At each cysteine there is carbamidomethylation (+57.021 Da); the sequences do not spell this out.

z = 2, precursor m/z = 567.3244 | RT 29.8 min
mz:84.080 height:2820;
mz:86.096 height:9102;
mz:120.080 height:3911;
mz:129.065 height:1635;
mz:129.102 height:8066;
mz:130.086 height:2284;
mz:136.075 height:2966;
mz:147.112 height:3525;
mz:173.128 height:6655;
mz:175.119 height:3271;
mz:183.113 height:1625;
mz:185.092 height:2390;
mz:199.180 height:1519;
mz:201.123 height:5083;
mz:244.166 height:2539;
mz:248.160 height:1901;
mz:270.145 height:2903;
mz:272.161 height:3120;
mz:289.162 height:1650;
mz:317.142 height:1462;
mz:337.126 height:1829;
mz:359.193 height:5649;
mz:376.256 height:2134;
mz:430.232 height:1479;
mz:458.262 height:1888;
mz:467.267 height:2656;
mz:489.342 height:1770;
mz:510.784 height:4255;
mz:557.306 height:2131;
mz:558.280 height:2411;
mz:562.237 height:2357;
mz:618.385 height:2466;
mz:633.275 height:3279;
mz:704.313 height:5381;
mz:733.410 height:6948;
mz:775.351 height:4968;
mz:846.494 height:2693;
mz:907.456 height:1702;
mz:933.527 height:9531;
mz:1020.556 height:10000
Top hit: ISSLDELKTK (prob. 99%)
Mods: none; Chemical formula: C49H88N12O18; Monoisotopic mass: 1132.6340 Da; Precursor mass error: +0.3 ppm; Share of listed intensity explained: 61%; Protein match: Structural constituent of ribosome (KIW84_055865, A0A9D4WYY3); Position in protein: 218-227; Organism: Pisum sativum; Precursor neutral mass: 1132.634 Da; Residues whose order the peaks leave open: none
Ion assignments:
84.080 → Imm-K-NH3
86.096 → Imm-L/I
129.102 → y(1)-H2O
130.086 → y(1)-NH3
147.112 → y(1)
173.128 → a(2)
183.113 → b(2)-H2O
201.123 → b(2)
248.160 → y(2)
270.145 → b(3)-H2O
376.256 → y(3)
458.262 → y(8)-H2O 2+
467.267 → y(8) 2+
489.342 → y(4)
510.784 → y(9) 2+
618.385 → y(5)
733.410 → y(6)
846.494 → y(7)
933.527 → y(8)
1020.556 → y(9)

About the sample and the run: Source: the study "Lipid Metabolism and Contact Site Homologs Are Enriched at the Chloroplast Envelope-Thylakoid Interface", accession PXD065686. Material from Lathyrus oleraceus was analysed. Sample details: material: chloroplast membrane fraction; extract: sucrose gradient membrane fraction, in-gel tryptic digest. The protease used was trypsin. Tandem mass spectra were obtained on Orbitrap Eclipse.